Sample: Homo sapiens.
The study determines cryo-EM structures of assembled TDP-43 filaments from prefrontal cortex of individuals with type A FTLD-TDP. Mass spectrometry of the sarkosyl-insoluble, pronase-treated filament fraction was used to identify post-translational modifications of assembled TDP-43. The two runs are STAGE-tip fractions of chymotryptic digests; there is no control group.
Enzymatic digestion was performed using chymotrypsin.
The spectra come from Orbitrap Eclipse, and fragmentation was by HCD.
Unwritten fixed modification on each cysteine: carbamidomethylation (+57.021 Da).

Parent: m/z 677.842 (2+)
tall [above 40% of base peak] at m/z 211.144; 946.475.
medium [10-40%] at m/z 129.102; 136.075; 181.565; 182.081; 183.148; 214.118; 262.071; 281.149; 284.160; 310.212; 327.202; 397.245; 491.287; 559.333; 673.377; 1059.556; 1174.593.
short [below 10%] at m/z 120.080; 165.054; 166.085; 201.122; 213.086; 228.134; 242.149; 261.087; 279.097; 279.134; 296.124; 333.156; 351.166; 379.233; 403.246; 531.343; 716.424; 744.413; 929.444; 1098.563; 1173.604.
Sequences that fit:
* RFVGVNASDINY (confidence 0.99)
Modifications: none | Formula: C60H91N17O19 | Monoisotopic mass: 1353.6677 Da | Matched intensity: 37% | Bond coverage: 7 of 11 | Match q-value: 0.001 | Source protein: Prostaglandin reductase 3 (PTGR3, Q8N4Q0) | Taxon: Homo sapiens | Order not shown by the fragments: R1-V3, G4-V5, S8-D9
Annotation: 120.080 -> imm F, 136.075 -> imm Y, 182.081 -> y1, 279.097 -> y2-NH3, 296.124 -> y2, 403.246 -> b3, 531.343 -> a5, 559.333 -> b5, 673.377 -> b6, 716.424 -> a7, 744.413 -> b7, 929.444 -> b9-NH3, 946.475 -> b9, 1059.556 -> b10, 1173.604 -> b11